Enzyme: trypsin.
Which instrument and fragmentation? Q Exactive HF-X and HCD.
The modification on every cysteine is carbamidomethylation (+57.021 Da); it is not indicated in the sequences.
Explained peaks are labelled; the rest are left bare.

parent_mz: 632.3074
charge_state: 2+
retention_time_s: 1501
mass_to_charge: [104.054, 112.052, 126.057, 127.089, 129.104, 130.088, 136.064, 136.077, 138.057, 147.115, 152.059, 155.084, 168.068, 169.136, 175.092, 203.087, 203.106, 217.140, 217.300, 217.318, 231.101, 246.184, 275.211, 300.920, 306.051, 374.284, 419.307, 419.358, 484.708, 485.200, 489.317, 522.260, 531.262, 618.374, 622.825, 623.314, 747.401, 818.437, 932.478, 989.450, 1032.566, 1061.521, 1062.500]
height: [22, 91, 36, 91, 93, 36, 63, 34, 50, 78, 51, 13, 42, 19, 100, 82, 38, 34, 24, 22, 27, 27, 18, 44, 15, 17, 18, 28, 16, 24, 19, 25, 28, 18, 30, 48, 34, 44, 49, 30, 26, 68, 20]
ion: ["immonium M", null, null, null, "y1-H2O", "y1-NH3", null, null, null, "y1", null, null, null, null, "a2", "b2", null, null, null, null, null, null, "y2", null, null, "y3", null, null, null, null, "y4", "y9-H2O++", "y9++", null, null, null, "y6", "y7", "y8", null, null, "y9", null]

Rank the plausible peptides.
- AMENAEEDVKK [99%]

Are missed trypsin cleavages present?
Cleavage did not occur after K10; the total is 1.

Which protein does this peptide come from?
Cof-type HAD-IIB family hydrolase (CKN69_07005, A0A2R8A337, Carnobacterium divergens), residues 253 to 263.

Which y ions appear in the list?
y1, y2, y3, y4, y6, y7, y8 and y9.

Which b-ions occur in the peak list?
b2.